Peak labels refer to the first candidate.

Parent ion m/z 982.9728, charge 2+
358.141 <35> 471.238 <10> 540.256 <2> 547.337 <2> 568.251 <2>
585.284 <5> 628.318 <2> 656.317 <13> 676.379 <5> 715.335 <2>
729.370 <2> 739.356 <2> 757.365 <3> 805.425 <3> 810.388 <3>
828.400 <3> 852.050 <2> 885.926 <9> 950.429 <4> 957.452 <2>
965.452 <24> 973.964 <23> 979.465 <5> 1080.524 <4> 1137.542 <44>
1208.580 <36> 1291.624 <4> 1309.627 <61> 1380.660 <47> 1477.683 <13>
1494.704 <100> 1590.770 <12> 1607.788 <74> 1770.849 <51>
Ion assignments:
| m/z | ion |
|---|---|
| 471.24 | b4 |
| 547.34 | y4 |
| 568.25 | b5-NH3 |
| 585.28 | b5 |
| 628.32 | a6 |
| 656.32 | b6 |
| 676.38 | y5 |
| 729.37 | a7 |
| 739.36 | b7-H2O |
| 757.37 | b7 |
| 805.43 | y6 |
| 810.39 | b8-H2O |
| 828.40 | b8 |
| 885.93 | y15²⁺ |
| 973.96 | prec-H2O²⁺ |
| 979.47 | y7 |
| 1080.52 | y8 |
| 1137.54 | y9 |
| 1208.58 | y10 |
| 1291.62 | y11-H2O |
| 1309.63 | y11 |
| 1380.66 | y12 |
| 1477.68 | y13-NH3 |
| 1494.70 | y13 |
| 1590.77 | y14-NH3 |
| 1607.79 | y14 |
| 1770.85 | y15 |
Suggested sequence: GHYLNATAGTC(pam)EEMIKR
Conf.: 0.45
Lower-ranked matches: GHYLNATAGTC(pam)EEMLKR - 0.45
I/L variants: identical fragment masses.
Measured neutral mass: 1963.931 Da

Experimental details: Sample from Arabidopsis thaliana. Thylakoids pelleted from leaf homogenate; plastoglobules released by sonication and floated on sucrose, lyophilized; SDS-PAGE, lanes cut into 7 or 9 slices, in-gel trypsin digestion; label-free nano-LC-MS/MS on Q Exactive. The sample: strain: Col-0; time: 2.5 weeks growth; medium: soil, 16 hour photoperiod. The protein sample was treated with trypsin for digestion. Recorded on Q Exactive.